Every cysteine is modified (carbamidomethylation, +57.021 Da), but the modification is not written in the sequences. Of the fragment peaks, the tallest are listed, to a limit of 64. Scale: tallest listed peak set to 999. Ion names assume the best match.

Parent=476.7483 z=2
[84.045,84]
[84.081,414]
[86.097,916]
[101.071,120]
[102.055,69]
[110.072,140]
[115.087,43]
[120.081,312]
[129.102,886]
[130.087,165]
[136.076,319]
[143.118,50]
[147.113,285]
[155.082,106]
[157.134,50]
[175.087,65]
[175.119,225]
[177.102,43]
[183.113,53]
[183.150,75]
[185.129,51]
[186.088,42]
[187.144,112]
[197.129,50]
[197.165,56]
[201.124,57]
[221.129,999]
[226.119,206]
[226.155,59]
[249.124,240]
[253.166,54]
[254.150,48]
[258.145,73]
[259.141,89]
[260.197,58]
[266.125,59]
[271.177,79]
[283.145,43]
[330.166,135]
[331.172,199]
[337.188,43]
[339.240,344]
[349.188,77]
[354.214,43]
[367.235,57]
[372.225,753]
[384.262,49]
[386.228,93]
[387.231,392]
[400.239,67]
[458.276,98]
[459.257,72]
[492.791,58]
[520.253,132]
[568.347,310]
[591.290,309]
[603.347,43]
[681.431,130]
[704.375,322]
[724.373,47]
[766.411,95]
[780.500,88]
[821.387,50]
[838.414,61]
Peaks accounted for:
147.113,y1
349.188,y2
520.253,y4
591.290,y5
704.375,y6
249.124,b2
129.102,y1-H2O
130.087,y1-NH3
331.172,y2-H2O
221.129,a2
84.081,immonium K-NH3
86.097,immonium L/I
120.081,immonium F
Best match: TFLAGNW(+15.99)K
Posterior probability: 99%
PTMs: oxidation on W7 | Molecular formula: C45H65N11O12 | Mass error: +0.7 ppm | Matched intensity: 48% | Bonds covered: 5 of 7 | Measured neutral mass: 951.482 Da | Residues the ladder does not order: T1-F2, G5-N6

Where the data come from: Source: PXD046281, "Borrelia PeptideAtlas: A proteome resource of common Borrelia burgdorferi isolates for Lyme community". This sample is of Borreliella burgdorferi origin. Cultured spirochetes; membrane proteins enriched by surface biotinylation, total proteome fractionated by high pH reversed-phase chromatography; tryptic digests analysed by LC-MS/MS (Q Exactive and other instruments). Conditions of this sample: run type: fraction series; strain: B31-5A4; extract: total proteome, high pH reversed-phase fractionation; fraction: fraction 12.